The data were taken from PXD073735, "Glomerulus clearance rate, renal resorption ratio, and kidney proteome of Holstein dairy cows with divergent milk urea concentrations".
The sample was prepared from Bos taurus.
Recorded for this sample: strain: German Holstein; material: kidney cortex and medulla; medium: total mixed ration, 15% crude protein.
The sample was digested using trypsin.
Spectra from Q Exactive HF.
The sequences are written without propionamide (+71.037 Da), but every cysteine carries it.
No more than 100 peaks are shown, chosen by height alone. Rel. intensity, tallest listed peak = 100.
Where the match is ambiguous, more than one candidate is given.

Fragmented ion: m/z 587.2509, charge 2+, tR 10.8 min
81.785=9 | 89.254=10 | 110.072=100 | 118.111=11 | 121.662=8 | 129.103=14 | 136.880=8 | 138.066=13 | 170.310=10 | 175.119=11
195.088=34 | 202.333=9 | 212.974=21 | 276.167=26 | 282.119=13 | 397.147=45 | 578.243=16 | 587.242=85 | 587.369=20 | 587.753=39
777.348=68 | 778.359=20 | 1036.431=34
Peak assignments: 110.072: imm(H) | 777.348: y7 | 397.147: b4 | 195.088: b2 | 1036.431: y10 | 276.167: y2 | 578.243: p-H2O++ | 282.119: b3 | 175.119: y1
Peptide call: HGSDPSGMETR (very strong, 99%)
PTMs: none
Molecular formula: C45H72N16O19S
Monoisotopic mass: 1172.4880 Da
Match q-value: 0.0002
Taxon: Bos taurus